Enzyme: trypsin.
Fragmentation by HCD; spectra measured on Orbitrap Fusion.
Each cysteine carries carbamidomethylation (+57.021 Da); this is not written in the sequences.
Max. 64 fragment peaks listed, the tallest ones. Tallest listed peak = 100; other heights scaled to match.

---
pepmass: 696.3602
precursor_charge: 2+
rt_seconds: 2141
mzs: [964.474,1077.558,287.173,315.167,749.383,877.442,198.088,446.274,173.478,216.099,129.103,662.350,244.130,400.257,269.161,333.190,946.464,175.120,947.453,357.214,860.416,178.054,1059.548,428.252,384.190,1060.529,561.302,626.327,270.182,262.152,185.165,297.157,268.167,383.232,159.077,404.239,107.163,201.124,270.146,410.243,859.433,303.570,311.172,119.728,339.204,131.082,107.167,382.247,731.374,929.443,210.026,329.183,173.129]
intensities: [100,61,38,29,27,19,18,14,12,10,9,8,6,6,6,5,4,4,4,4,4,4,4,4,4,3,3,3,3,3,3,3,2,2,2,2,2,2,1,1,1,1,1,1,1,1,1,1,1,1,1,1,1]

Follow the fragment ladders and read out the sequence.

The precursor appears at m/z 696.3602 with charge 2+; its neutral mass is 1390.706 Da.

y ladder, read from the C-terminal end, beginning with water plus a proton (19.018):
y1 175.120: +156.102 = R
y2 262.152: +87.032 = S
y3 333.190: +71.038 = A
y4 446.274: +113.084 = L/I
y5 561.302: +115.028 = D
y6 662.350: +101.048 = T
y7 749.383: +87.033 = S
y8 877.442: +128.059 = Q
y9 964.474: +87.032 = S
y10 1077.558: +113.084 = L/I
Going from the last y ion to the whole peptide (MH+): 314.16 = a gap that could be K + W, or Q + W

b series (read from the N-terminus; start 1.007, a proton):
b2 159.077: +158.070 = a gap that could be A + S, or G + T
b3 216.099: +57.022 = G
b4 315.167: +99.068 = V
b5 428.252: +113.085 = L/I

Combined: <158.070>GVLSQSTDLASR. These steps give only the mass of each gap. Each L may be isoleucine.

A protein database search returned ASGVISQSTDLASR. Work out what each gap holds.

- AS: calculated 158.069, observed 158.070
The peptide's calculated mass is 1390.705 Da.

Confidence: 99%
Peak assignments:
* 964.47 = y9
* 1077.56 = y10
* 287.17 = a4
* 315.17 = b4
* 749.38 = y7
* 877.44 = y8
* 198.09 = b3-H2O
* 446.27 = y4
* 216.10 = b3
* 662.35 = y6
* 244.13 = int(SGV)
* 400.26 = a5
* 333.19 = y3
* 175.12 = y1
* 947.45 = y9-NH3
* 357.21 = int(SGVI)
* 860.42 = y8-NH3
* 428.25 = b5
* 1060.53 = y10-NH3
* 561.30 = y5
* 270.18 = int(GVI)
* 262.15 = y2
* 297.16 = b4-H2O
* 159.08 = b2
* 201.12 = int(IS)
* 410.24 = b5-H2O
* 859.43 = y8-H2O
* 311.17 = int(ISQ-H2O)
* 131.08 = a2
* 731.37 = y7-H2O
* 329.18 = int(ISQ)
* 173.13 = int(IS-CO)